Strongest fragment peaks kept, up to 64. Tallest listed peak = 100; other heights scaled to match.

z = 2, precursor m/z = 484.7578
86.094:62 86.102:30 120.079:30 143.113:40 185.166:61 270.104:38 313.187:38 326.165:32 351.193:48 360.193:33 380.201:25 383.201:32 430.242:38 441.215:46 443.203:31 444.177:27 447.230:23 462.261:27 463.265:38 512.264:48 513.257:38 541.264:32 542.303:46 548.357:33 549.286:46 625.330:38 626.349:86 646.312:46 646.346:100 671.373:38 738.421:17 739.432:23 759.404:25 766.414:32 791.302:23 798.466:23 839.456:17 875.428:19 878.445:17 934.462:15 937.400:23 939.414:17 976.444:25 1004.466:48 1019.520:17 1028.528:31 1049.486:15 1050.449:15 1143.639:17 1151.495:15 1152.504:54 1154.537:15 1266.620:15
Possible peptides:
1) ETLLAM(ox)FK | very high
Monoisotopic mass: 967.5049 Da; Precursor mass error: -3.9 ppm; Share of listed intensity explained: 16%; Bonds covered: 5 of 7; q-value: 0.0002; Source protein: Threonine--tRNA ligase 1, cytoplasmic (TARS1, P26639); Position in protein: 224-231; Organism: Homo sapiens; Measured neutral mass: 967.501 Da; Order not fixed by the main ion series: M6-K8
Identified fragments: y3 441.215; y4 512.264; y5 625.330; y6 738.421; y7 839.456; b3-H2O 326.165; imm(L/I) 86.094; imm(F) 120.079

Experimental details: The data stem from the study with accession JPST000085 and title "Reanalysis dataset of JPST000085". Source species: Homo sapiens. The protein sample was treated with trypsin for digestion. Instrument of acquisition: TripleTOF 5600.